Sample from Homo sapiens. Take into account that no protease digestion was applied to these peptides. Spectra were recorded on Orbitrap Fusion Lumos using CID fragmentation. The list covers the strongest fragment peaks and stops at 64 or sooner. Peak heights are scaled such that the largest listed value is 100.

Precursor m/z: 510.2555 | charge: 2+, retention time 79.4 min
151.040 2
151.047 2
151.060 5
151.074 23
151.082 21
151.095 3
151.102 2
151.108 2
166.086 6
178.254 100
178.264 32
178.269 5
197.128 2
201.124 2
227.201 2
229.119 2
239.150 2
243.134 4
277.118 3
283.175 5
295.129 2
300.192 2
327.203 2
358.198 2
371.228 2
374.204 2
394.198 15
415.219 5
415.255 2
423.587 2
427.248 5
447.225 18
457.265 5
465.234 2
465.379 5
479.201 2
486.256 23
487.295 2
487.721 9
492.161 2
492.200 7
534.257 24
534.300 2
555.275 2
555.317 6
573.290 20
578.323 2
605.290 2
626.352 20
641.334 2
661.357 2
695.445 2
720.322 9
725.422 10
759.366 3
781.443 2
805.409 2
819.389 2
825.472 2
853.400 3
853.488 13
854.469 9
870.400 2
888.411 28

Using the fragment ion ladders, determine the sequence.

The precursor ion at m/z 510.2555 carries charge 2+, so its neutral mass is 1018.496 Da.

Reading from the C-terminal end, the y series starts at water plus a proton (19.018):
y? 447.225: +428.207 = a stretch that the mass alone does not identify
y? 534.257: +87.032 = S
y? 605.290: +71.033 = A
y? 720.322: +115.032 = D
y? 819.389: +99.067 = V
Going from the last y ion to the whole peptide (MH+): 200.11 = perhaps L/I + S, or T + V (order unknown)

b series, N-terminal end first, starting from the mass of a proton (1.007):
b2 201.124: +200.117 = perhaps L/I + S, or T + V (order unknown)
b3 300.192: +99.068 = V
b4 415.219: +115.027 = D
b5 486.256: +71.037 = A
b6 573.290: +87.034 = S
b7 759.366: +186.076 = W
b8 888.411: +129.045 = E
From: last b ion; to: whole peptide (MH+ - H2O); difference: 113.08 = L/I

Combined: [gap 200.117]VDASWEL. These steps give only the mass of each gap. L is written for L/I.

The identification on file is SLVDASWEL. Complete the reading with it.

200.117: SL, 200.116 by calculation
Peptide mass: 1018.497 Da (calculated).

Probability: 0.99
Marked peaks: y3 at 447.23; y4 at 534.26; y5 at 605.29; y6 at 720.32; y7 at 819.39; b2 at 201.12; b3 at 300.19; b4 at 415.22; b5 at 486.26; b6 at 573.29; b7 at 759.37; b8 at 888.41; y2-H2O at 243.13; b6-H2O at 555.28; b8-H2O at 870.40
Apparently also in the isolation window: NEVVLAVEF, charge 2, m/z 510.27; its peaks: y1 at 166.09; y2 at 295.13; y3 at 394.20; y4 at 465.23; b5 at 555.32; y5 at 578.32; b6 at 626.35; b7 at 725.42; b8 at 854.47